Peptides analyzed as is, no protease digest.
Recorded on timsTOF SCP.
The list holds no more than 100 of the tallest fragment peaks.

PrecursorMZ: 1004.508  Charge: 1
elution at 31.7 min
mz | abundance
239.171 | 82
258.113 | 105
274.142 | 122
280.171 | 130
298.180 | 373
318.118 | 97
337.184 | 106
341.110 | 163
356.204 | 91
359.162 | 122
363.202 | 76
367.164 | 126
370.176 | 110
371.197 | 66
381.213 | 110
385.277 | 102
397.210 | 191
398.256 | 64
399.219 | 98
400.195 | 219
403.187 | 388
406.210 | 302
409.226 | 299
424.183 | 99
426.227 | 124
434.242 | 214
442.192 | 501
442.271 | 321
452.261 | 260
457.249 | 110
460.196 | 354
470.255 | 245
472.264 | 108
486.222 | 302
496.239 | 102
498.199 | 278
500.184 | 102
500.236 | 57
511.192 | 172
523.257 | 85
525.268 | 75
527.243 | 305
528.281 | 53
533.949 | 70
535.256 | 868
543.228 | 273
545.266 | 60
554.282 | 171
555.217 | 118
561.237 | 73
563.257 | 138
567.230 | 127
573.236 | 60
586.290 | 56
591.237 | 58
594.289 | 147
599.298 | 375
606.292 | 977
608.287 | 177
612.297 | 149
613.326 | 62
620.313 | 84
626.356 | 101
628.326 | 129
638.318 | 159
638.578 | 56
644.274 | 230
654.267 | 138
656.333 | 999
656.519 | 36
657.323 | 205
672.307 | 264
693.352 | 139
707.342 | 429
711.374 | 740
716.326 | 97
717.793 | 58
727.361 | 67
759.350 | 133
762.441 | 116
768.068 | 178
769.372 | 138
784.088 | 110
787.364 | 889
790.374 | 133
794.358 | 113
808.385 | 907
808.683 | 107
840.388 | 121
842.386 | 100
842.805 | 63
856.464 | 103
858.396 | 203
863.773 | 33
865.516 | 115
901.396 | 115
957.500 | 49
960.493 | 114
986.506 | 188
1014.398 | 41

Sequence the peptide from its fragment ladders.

With m/z 1004.508 and charge 1+, the precursor has a neutral mass of 1003.501 Da.

For the y series, read from the C-terminus and start from water plus a proton (19.018):
y(n) 406.210: +387.192 = an unread stretch
y(n) 535.256: +129.046 = E
y(n) 606.292: +71.036 = A
y(n) 707.342: +101.050 = T
y(n) 808.385: +101.043 = T
The whole peptide (MH+) lies 196.12 above the last y ion, matching a gap consistent with P + V

We read the b series from the N-terminus, starting from a proton (1.007):
b(n) 298.180: +297.173 = an unread stretch
b(n) 399.219: +101.039 = T
b(n) 470.255: +71.036 = A
b(n) 599.298: +129.043 = E
b(n) 656.333: +57.035 = G
b(n) 787.364: +131.031 = M
b(n) 858.396: +71.032 = A
MH+ minus water minus the last b ion: 128.10 = K

These steps get as far as <196.12>TTAEGMAK, leaving the gaps open.

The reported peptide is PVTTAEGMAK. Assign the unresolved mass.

196.12 Da is PV, whose residues add up to 196.121.
Calculated mass 1003.501 Da; observed 1003.501 Da.

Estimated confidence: 99%
Fragment annotation: b_7 656.333 | y_6 606.292 | y_8 808.385 | b_8 787.364 | y_5 535.256 | y_7 707.342 | int. TTAE 403.187 | b_6 599.298 | b_3 298.180 | a_5 442.271 | y_4 406.210 | b_5-H2O 452.261 | b_5 470.255 | b_9 858.396 | prec-H2O 986.506 | b_7-H2O 638.318 | b_8-H2O 769.372 | y_8-H2O 790.374 | a_7 628.326 | int. TTA 274.142 | b_9-H2O 840.388 | b_4 399.219